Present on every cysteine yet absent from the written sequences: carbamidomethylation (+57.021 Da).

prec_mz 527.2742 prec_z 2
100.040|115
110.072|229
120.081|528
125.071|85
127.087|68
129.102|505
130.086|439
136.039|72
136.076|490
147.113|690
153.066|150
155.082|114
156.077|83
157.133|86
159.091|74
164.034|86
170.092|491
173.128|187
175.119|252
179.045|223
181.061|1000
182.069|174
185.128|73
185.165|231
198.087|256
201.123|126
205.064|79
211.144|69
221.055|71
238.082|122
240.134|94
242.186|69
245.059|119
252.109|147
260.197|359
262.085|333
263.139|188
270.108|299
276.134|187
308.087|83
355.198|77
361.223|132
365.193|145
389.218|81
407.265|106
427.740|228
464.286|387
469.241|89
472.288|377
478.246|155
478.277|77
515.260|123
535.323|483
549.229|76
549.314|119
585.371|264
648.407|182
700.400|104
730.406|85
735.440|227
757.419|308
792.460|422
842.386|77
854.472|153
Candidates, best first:
1. NM(+15.99)GSLAGFIK, high, 99%
PTMs: oxidation on M2
Formula: C46H76N12O14S
Calculated mass: 1052.5325 Da
Matched intensity: 40%
Bond coverage: 8 of 9
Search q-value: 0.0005
Neutral mass: 1052.534 Da
Fragment ions:
100.040|115 = ?
110.072|229 = ?
120.081|528 = F immonium
125.071|85 = ?
127.087|68 = ?
129.102|505 = y1-H2O
130.086|439 = y1-NH3
136.039|72 = ?
136.076|490 = ?
147.113|690 = y1
153.066|150 = ?
155.082|114 = ?
156.077|83 = ?
157.133|86 = ?
159.091|74 = ?
164.034|86 = ?
170.092|491 = ?
173.128|187 = ?
175.119|252 = ?
179.045|223 = ?
181.061|1000 = ?
182.069|174 = ?
185.128|73 = ?
185.165|231 = ?
198.087|256 = b2-CH4SO
201.123|126 = ?
205.064|79 = ?
211.144|69 = ?
221.055|71 = ?
238.082|122 = ?
240.134|94 = ?
242.186|69 = y2-H2O
245.059|119 = b2-NH3
252.109|147 = ?
260.197|359 = y2
262.085|333 = b2
263.139|188 = ?
270.108|299 = ?
276.134|187 = int. AGF
308.087|83 = ?
355.198|77 = ?
361.223|132 = ?
365.193|145 = ?
389.218|81 = int. LAGF
407.265|106 = y3
427.740|228 = ?
464.286|387 = y4
469.241|89 = ?
472.288|377 = ?
478.246|155 = ?
478.277|77 = ?
515.260|123 = ?
535.323|483 = y5
549.229|76 = ?
549.314|119 = ?
585.371|264 = ?
648.407|182 = y6
700.400|104 = ?
730.406|85 = ?
735.440|227 = y7
757.419|308 = ?
792.460|422 = y8
842.386|77 = ?
854.472|153 = ?

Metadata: Organism(s): Synechococcus elongatus PCC 7942 = FACHB-805. Sample details: strain: PCC 7942; material: isolated thylakoid membranes; genotype: wild type; medium: BG11; treatment: growth light (40 µmol photons m-2 s-1); time: 14 days. Peptides were generated by digestion with trypsin. The instrument used was Q Exactive.